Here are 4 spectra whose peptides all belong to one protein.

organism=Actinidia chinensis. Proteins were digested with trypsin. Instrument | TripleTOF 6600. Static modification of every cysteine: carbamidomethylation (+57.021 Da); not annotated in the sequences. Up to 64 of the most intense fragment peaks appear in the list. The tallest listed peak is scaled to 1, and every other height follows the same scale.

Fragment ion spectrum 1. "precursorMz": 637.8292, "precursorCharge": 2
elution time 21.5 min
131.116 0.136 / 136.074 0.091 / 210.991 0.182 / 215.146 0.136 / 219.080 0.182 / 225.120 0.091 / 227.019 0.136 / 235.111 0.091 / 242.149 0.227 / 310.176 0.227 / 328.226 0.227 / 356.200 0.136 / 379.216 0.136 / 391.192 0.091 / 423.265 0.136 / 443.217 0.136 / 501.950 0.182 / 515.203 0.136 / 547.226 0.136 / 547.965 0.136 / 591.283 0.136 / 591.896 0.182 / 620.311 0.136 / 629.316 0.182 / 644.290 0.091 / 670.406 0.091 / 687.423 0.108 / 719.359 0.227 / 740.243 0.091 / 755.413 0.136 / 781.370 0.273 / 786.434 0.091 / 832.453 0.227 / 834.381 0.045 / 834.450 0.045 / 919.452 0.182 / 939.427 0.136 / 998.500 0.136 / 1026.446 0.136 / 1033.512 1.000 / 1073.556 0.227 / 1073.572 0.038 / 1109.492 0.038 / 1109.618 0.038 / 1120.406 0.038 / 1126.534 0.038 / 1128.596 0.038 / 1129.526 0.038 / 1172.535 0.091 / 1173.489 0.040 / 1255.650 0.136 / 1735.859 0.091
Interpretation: LQNSLQAMQNK (confidence 0.99)
Labelled peaks:
131.116 0.136 "unassigned" / 136.074 0.091 "unassigned" / 210.991 0.182 "unassigned" / 215.146 0.136 "unassigned" / 219.080 0.182 "unassigned" / 225.120 0.091 "b2-NH3" / 227.019 0.136 "unassigned" / 235.111 0.091 "unassigned" / 242.149 0.227 "b2" / 310.176 0.227 "unassigned" / 328.226 0.227 "unassigned" / 356.200 0.136 "unassigned" / 379.216 0.136 "unassigned" / 391.192 0.091 "unassigned" / 423.265 0.136 "unassigned" / 443.217 0.136 "b4" / 501.950 0.182 "unassigned" / 515.203 0.136 "unassigned" / 547.226 0.136 "unassigned" / 547.965 0.136 "unassigned" / 591.283 0.136 "y5" / 591.896 0.182 "unassigned" / 620.311 0.136 "unassigned" / 629.316 0.182 "prec-NH3(2+)" / 644.290 0.091 "unassigned" / 670.406 0.091 "unassigned" / 687.423 0.108 "unassigned" / 719.359 0.227 "y6" / 740.243 0.091 "unassigned" / 755.413 0.136 "b7" / 781.370 0.273 "unassigned" / 786.434 0.091 "unassigned" / 832.453 0.227 "unassigned" / 834.381 0.045 "unassigned" / 834.450 0.045 "unassigned" / 919.452 0.182 "y8" / 939.427 0.136 "unassigned" / 998.500 0.136 "unassigned" / 1026.446 0.136 "unassigned" / 1033.512 1.000 "y9" / 1073.556 0.227 "unassigned" / 1073.572 0.038 "unassigned" / 1109.492 0.038 "unassigned" / 1109.618 0.038 "unassigned" / 1120.406 0.038 "unassigned" / 1126.534 0.038 "unassigned" / 1128.596 0.038 "unassigned" / 1129.526 0.038 "unassigned" / 1172.535 0.091 "unassigned" / 1173.489 0.040 "unassigned" / 1255.650 0.136 "unassigned" / 1735.859 0.091 "unassigned"

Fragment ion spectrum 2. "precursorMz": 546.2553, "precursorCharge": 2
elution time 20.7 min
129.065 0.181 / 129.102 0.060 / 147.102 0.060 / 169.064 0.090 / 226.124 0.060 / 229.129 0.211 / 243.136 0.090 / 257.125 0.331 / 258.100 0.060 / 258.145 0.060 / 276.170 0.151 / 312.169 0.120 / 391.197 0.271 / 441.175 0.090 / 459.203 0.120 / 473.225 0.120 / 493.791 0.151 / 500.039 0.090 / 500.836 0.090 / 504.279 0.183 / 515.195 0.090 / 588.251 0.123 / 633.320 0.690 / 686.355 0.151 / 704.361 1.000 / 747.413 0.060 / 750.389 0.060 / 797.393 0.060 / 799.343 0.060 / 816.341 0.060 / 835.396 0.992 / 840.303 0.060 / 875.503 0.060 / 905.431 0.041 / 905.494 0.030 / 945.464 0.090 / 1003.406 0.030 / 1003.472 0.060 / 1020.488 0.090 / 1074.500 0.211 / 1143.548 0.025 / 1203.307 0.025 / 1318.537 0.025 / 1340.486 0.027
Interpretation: AGQMAELDTR (confidence 0.90)
Labelled peaks:
129.065 0.181 "b2" / 129.102 0.060 "unassigned" / 147.102 0.060 "unassigned" / 169.064 0.090 "unassigned" / 226.124 0.060 "unassigned" / 229.129 0.211 "a3" / 243.136 0.090 "int. EL" / 257.125 0.331 "b3" / 258.100 0.060 "unassigned" / 258.145 0.060 "unassigned" / 276.170 0.151 "y2" / 312.169 0.120 "unassigned" / 391.197 0.271 "y3" / 441.175 0.090 "unassigned" / 459.203 0.120 "b5" / 473.225 0.120 "y8-H2O(2+)" / 493.791 0.151 "unassigned" / 500.039 0.090 "unassigned" / 500.836 0.090 "unassigned" / 504.279 0.183 "y4" / 515.195 0.090 "unassigned" / 588.251 0.123 "b6" / 633.320 0.690 "y5" / 686.355 0.151 "y6-H2O" / 704.361 1.000 "y6" / 747.413 0.060 "unassigned" / 750.389 0.060 "unassigned" / 797.393 0.060 "unassigned" / 799.343 0.060 "b8-NH3" / 816.341 0.060 "b8" / 835.396 0.992 "y7" / 840.303 0.060 "unassigned" / 875.503 0.060 "unassigned" / 905.431 0.041 "unassigned" / 905.494 0.030 "unassigned" / 945.464 0.090 "y8-H2O" / 1003.406 0.030 "unassigned" / 1003.472 0.060 "unassigned" / 1020.488 0.090 "y9" / 1074.500 0.211 "unassigned" / 1143.548 0.025 "unassigned" / 1203.307 0.025 "unassigned" / 1318.537 0.025 "unassigned" / 1340.486 0.027 "unassigned"

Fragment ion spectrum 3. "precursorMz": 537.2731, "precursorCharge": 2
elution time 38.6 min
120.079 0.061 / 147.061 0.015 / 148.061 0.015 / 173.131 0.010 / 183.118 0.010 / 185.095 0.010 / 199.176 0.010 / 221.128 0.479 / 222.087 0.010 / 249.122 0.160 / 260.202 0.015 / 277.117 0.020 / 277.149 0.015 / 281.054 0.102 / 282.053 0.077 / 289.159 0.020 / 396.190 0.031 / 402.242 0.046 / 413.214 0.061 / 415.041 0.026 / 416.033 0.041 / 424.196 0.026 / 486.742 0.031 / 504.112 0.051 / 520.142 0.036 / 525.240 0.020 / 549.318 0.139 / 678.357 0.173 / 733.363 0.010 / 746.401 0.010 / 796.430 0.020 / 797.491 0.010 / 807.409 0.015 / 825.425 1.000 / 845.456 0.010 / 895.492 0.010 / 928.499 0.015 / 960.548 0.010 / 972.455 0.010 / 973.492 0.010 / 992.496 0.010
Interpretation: TFFEFLNR (confidence 0.99)
Labelled peaks:
120.079 0.061 "immonium F" / 147.061 0.015 "unassigned" / 148.061 0.015 "unassigned" / 173.131 0.010 "unassigned" / 183.118 0.010 "unassigned" / 185.095 0.010 "unassigned" / 199.176 0.010 "unassigned" / 221.128 0.479 "a2" / 222.087 0.010 "unassigned" / 249.122 0.160 "b2" / 260.202 0.015 "unassigned" / 277.117 0.020 "int. FE" / 277.149 0.015 "unassigned" / 281.054 0.102 "unassigned" / 282.053 0.077 "unassigned" / 289.159 0.020 "y2" / 396.190 0.031 "b3" / 402.242 0.046 "y3" / 413.214 0.061 "y6(2+)" / 415.041 0.026 "unassigned" / 416.033 0.041 "unassigned" / 424.196 0.026 "unassigned" / 486.742 0.031 "y7(2+)" / 504.112 0.051 "unassigned" / 520.142 0.036 "unassigned" / 525.240 0.020 "b4" / 549.318 0.139 "y4" / 678.357 0.173 "y5" / 733.363 0.010 "unassigned" / 746.401 0.010 "unassigned" / 796.430 0.020 "unassigned" / 797.491 0.010 "unassigned" / 807.409 0.015 "y6-H2O" / 825.425 1.000 "y6" / 845.456 0.010 "unassigned" / 895.492 0.010 "unassigned" / 928.499 0.015 "unassigned" / 960.548 0.010 "unassigned" / 972.455 0.010 "unassigned" / 973.492 0.010 "unassigned" / 992.496 0.010 "unassigned"

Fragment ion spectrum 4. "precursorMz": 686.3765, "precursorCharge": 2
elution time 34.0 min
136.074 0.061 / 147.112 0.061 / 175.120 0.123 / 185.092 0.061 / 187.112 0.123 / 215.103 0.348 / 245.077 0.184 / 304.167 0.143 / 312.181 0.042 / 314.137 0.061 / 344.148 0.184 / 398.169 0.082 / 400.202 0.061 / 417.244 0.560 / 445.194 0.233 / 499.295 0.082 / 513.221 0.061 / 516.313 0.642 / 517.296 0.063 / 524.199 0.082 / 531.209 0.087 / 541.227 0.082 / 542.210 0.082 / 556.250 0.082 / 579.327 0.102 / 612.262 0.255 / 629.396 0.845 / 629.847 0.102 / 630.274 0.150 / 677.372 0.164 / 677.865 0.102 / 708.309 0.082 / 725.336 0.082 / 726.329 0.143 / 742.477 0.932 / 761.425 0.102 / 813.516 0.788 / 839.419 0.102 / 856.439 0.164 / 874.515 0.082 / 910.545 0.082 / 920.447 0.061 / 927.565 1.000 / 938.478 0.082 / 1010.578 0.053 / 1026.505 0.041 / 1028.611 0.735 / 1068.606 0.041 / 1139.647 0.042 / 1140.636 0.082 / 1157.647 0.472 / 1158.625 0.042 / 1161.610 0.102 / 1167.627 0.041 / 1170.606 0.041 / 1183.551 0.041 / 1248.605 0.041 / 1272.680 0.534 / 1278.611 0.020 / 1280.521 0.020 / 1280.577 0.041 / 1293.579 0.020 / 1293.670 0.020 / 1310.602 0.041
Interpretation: VDETNALLVIER (confidence 0.99)
Labelled peaks:
136.074 0.061 "unassigned" / 147.112 0.061 "unassigned" / 175.120 0.123 "y1" / 185.092 0.061 "unassigned" / 187.112 0.123 "unassigned" / 215.103 0.348 "b2" / 245.077 0.184 "int. DE" / 304.167 0.143 "y2" / 312.181 0.042 "unassigned" / 314.137 0.061 "unassigned" / 344.148 0.184 "b3" / 398.169 0.082 "unassigned" / 400.202 0.061 "unassigned" / 417.244 0.560 "y3" / 445.194 0.233 "b4" / 499.295 0.082 "y4-NH3" / 513.221 0.061 "unassigned" / 516.313 0.642 "y4" / 517.296 0.063 "unassigned" / 524.199 0.082 "unassigned" / 531.209 0.087 "unassigned" / 541.227 0.082 "b5-H2O" / 542.210 0.082 "b5-NH3" / 556.250 0.082 "unassigned" / 579.327 0.102 "y10(2+)" / 612.262 0.255 "b6-H2O" / 629.396 0.845 "y5" / 629.847 0.102 "unassigned" / 630.274 0.150 "b6" / 677.372 0.164 "prec-H2O(2+)" / 677.865 0.102 "prec-NH3(2+)" / 708.309 0.082 "unassigned" / 725.336 0.082 "b7-H2O" / 726.329 0.143 "b7-NH3" / 742.477 0.932 "y6" / 761.425 0.102 "unassigned" / 813.516 0.788 "y7" / 839.419 0.102 "b8-NH3" / 856.439 0.164 "b8" / 874.515 0.082 "unassigned" / 910.545 0.082 "y8-NH3" / 920.447 0.061 "unassigned" / 927.565 1.000 "y8" / 938.478 0.082 "b9-NH3" / 1010.578 0.053 "unassigned" / 1026.505 0.041 "unassigned" / 1028.611 0.735 "y9" / 1068.606 0.041 "b10" / 1139.647 0.042 "y10-H2O" / 1140.636 0.082 "y10-NH3" / 1157.647 0.472 "y10" / 1158.625 0.042 "unassigned" / 1161.610 0.102 "unassigned" / 1167.627 0.041 "unassigned" / 1170.606 0.041 "unassigned" / 1183.551 0.041 "unassigned" / 1248.605 0.041 "unassigned" / 1272.680 0.534 "y11" / 1278.611 0.020 "unassigned" / 1280.521 0.020 "unassigned" / 1280.577 0.041 "unassigned" / 1293.579 0.020 "unassigned" / 1293.670 0.020 "unassigned" / 1310.602 0.041 "unassigned"

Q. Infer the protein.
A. Myosin-9 like (CEY00_Acc16434, A0A2R6QJ76).

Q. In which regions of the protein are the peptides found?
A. TFFEFLNR (675-682), AGQMAELDTR (724-733), LQNSLQAMQNK (929-939), VDETNALLVIER (940-951).

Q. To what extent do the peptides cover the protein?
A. Coverage: 41 of 1128 residues, 4%.